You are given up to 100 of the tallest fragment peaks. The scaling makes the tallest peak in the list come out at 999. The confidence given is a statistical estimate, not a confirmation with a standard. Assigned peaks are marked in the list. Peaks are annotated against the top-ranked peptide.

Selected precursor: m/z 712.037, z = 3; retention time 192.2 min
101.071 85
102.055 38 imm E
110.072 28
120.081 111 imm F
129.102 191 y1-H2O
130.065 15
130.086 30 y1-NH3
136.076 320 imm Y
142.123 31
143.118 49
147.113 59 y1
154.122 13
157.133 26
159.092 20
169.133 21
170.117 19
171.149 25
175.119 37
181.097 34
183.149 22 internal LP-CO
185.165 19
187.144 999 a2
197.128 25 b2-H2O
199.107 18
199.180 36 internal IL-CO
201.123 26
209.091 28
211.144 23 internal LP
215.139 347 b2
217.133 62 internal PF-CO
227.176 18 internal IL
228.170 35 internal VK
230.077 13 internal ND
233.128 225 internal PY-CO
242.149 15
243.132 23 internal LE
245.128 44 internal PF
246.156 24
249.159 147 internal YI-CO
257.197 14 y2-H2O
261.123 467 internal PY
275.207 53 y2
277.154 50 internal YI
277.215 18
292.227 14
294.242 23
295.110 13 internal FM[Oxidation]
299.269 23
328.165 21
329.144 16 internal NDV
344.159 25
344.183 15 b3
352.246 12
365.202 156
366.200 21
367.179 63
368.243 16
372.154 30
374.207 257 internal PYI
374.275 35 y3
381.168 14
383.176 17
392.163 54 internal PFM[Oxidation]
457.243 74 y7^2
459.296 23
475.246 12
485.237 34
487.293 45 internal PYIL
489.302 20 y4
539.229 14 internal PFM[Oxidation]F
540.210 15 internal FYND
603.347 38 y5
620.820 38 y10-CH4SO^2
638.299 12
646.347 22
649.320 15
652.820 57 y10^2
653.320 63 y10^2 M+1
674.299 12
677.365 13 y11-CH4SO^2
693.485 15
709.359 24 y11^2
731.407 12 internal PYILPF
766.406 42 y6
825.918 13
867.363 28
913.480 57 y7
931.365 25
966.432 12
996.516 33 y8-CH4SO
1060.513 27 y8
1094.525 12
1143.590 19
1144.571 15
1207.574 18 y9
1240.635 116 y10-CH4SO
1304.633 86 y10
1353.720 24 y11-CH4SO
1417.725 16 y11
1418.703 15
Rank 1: TLEPYILPFM[Oxidation]FYNDVKK (secure)
Modifications: oxidation on M10
Calculated mass: 2133.0857 Da
Intensity explained: 78%
Cleavages seen: 13 of 16
Organism: Homo sapiens

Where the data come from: Source organism: Homo sapiens. Sample conditions: material: peripheral blood mononuclear cells; treatment: inflammatory stimulation; extract: nuclear proteins; method: Q Exactive LC-MS/MS. The peptides result from digestion with trypsin. Method used for fragmentation: HCD.